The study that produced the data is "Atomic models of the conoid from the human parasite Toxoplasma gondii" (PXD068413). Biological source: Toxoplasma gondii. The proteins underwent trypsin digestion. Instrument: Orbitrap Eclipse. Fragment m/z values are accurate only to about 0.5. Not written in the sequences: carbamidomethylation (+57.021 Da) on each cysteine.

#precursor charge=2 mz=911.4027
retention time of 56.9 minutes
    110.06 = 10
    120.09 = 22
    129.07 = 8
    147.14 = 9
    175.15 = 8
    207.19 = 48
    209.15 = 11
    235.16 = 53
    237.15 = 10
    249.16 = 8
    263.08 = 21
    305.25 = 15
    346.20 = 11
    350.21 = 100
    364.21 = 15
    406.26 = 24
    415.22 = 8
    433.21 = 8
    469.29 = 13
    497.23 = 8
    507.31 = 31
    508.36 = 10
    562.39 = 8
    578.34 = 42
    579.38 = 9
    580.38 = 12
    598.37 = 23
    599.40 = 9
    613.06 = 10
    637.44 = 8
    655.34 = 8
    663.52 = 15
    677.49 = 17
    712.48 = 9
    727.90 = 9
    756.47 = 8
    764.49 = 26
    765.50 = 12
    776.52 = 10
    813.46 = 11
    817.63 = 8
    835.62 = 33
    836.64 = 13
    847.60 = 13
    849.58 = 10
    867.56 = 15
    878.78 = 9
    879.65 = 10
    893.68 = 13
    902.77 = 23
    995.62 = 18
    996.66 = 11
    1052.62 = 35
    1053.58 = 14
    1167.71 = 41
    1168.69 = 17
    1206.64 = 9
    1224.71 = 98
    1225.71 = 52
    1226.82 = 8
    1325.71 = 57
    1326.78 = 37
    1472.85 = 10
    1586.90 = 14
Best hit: SFDFTGN(+0.98)GCASVATTSAK
Probability: 0.95
Formula: C76H116N20O30S
Calculated monoisotopic mass: 1820.7887 Da
Precursor mass error: +1.2 ppm
From protein: Uncharacterized protein (TGME49_255160, S8F0C2)
Species: Toxoplasma gondii
Order not shown by the fragments: S1-F2, S16-A17
Ions assigned: F immonium = 120.09, y(1)+ = 147.14, a(2)+ = 207.19, b(2)+ = 235.16, y(3)+ = 305.25, b(3)+ = 350.21, y(4)+ = 406.26, a(4)+ = 469.29, b(4)+ = 497.23, y(5)+ = 507.31, y(5)+ iso1 = 508.36, y(6)+ = 578.34, y(6)+ iso1 = 579.38, b(5)-H2O+ = 580.38, b(5)+ = 598.37, b(5)+ iso1 = 599.40, y(13)++ = 613.06, b(6)-H2O+ = 637.44, b(6)+ = 655.34, y(14)++ = 663.52, y(7)+ = 677.49, y(15)-H2O++ = 727.90, y(8)+ = 764.49, y(8)+ iso1 = 765.50, y(9)-H2O+ = 817.63, y(9)+ = 835.62, y(9)+ iso1 = 836.64, precursor-H2O++ = 902.77, y(10)+ = 995.62, y(10)+ iso1 = 996.66, y(11)+ = 1052.62, y(11)+ iso1 = 1053.58, y(12)+ = 1167.71, y(12)+ iso1 = 1168.69, y(13)-H2O+ = 1206.64, y(13)+ = 1224.71, y(13)+ iso1 = 1225.71, y(14)+ = 1325.71, y(14)+ iso1 = 1326.78, y(15)+ = 1472.85